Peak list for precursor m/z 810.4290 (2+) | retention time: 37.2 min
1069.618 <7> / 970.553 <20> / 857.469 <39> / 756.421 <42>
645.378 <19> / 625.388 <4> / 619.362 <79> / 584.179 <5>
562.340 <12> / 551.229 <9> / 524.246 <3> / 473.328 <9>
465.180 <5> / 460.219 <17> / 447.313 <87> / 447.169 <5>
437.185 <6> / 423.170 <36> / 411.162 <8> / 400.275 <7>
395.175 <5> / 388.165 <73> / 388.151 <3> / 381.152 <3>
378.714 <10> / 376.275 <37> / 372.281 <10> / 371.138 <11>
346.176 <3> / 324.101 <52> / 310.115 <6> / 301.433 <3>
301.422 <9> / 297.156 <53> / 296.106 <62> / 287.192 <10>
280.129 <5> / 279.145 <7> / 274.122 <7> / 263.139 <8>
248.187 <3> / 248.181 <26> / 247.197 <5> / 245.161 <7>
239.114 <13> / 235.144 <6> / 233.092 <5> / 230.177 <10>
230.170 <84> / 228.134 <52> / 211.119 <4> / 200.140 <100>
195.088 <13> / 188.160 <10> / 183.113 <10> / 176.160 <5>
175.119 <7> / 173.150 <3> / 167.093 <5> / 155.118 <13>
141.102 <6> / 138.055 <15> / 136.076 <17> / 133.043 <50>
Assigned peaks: 376.275: y1, 447.313: y2, 562.340: y3, 619.362: y4, 756.421: y5, 857.469: y6, 970.553: y7, 1069.618: y8, 228.134: b2, 388.165: b3, 551.229: b4, 371.138: b3-NH3, 200.140: a2, 167.093: HG-CO internal, 195.088: HG internal, 211.119: TH-CO internal, 235.144: YV-CO internal, 239.114: TH internal, 263.139: YV internal, 274.122: IC[Carbamidomethyl] internal, 296.106: C[Carbamidomethyl]Y-CO internal, 310.115: HGD internal, 324.101: C[Carbamidomethyl]Y internal, 381.152: HGDA internal, 411.162: THGD internal, 423.170: C[Carbamidomethyl]YV internal, 437.185: IC[Carbamidomethyl]Y internal, 133.043: C(cam) immonium, 136.076: Y immonium, 230.170: tag ion
Match: NIC[Carbamidomethyl]YVITHGDAK[TMT6plex]
Confidence: 0.99
Chemical formula: C68[13C]4H115N18[15N]O21S
Monoisotopic mass: 1618.8340 Da
Precursor mass error: +5.8 ppm
Explained intensity: 75%
Cleavages seen: 10 of 11
Observed mass: 1618.843 Da

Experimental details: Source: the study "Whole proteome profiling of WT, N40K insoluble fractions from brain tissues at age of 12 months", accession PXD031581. Organism: Mus musculus. Recorded for this sample: run type: fraction series; material: hippocampus; time: 12 months of age; extract: RIPA-insoluble fraction (8 M urea, 2% SDS); tmt mix: wild type and N40K transgenic; fraction: 33. The digestion used trypsin. Acquisition details: instrument Q Exactive HF, fragmentation HCD.